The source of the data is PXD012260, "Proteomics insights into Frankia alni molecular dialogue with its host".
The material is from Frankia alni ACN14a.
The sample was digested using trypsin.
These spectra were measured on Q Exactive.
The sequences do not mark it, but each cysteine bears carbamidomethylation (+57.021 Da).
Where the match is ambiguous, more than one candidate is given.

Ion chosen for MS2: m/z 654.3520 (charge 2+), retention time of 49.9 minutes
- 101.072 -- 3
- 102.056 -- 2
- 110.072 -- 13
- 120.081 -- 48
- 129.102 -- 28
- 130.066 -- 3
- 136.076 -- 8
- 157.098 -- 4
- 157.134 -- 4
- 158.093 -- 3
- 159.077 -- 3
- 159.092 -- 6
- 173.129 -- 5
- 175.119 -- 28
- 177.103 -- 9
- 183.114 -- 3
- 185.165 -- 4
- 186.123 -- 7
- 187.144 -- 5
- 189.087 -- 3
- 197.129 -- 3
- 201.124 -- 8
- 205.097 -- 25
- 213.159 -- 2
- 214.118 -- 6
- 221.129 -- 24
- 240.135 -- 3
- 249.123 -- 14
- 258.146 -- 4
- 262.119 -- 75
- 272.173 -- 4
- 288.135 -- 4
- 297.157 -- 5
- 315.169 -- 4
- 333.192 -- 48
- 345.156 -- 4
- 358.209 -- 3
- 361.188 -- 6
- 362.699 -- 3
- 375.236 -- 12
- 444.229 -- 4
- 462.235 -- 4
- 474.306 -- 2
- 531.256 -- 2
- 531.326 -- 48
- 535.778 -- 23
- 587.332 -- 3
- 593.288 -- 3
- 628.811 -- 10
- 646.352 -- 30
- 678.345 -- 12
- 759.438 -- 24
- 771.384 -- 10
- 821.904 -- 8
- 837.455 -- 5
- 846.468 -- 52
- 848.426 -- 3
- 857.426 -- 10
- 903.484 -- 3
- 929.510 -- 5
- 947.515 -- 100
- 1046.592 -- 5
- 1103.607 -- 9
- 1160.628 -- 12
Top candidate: FGGVTSLDGVSLR - 0.99
PTMs: none
Mass error: +1.0 ppm
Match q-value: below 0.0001
Protein match: Branched-chain amino acid transport protein (ABC superfamily, atp_bind) (braF, Q0RSQ9)
Position in protein: 28-40
Organism: Frankia alni
Stretches of unproven order: S11-L12
Marked peaks:
120.081 → Imm-F
129.102 → internal GV-CO
157.098 → internal GV
158.093 → y1-NH3
173.129 → internal VT-CO
175.119 → y1
177.103 → a2
183.114 → internal VT-H2O
189.087 → internal TS
201.124 → internal VT
205.097 → b2
214.118 → internal GGV
240.135 → internal GVT-H2O
258.146 → internal GVT
262.119 → b3
315.169 → y6-NH3^2+
333.192 → a4
358.209 → y3-NH3
361.188 → b4
375.236 → y3
444.229 → b5-H2O
462.235 → b5
474.306 → y4
531.256 → b6-H2O
531.326 → y5
646.352 → y6
759.438 → y7
846.468 → y8
929.510 → y9-H2O
947.515 → y9
1046.592 → y10
1103.607 → y11
1160.628 → y12